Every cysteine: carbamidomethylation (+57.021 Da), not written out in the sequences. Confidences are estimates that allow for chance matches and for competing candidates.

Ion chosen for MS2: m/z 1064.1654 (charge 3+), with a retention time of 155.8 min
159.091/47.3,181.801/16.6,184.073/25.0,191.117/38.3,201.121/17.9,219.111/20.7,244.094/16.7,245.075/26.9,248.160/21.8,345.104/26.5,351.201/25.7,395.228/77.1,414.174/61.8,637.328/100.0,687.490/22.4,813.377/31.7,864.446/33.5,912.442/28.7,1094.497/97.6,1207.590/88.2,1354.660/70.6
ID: EFHM(ox)LATVFDENLSWFLDDNINQFTK
Estimated confidence: 0.90
Theoretical neutral mass: 3189.4754 Da
Mass error: -0.3 ppm
Share of listed intensity explained: 77%
Species: Salmo salar
Order not shown by the fragments: E1-H3, M4-W15, N20-I21, N22-Q23, T25-K26
Interpreted peaks:
* 248.16 = y2+
* 395.23 = y3+
* 637.33 = y5+
* 864.45 = y7+
* 1094.50 = y9+
* 1207.59 = y10+
* 1354.66 = y11+
* 414.17 = b3+
* 201.12 = int TV
* 244.09 = int EN
* 245.08 = int DE
* 345.10 = int DDN
* 159.09 = W immonium

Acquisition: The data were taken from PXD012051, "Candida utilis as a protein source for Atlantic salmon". The sample was obtained from Salmo salar. Conditions of this sample: material: blood plasma. Proteolysis: trypsin. The spectra were recorded on Q Exactive.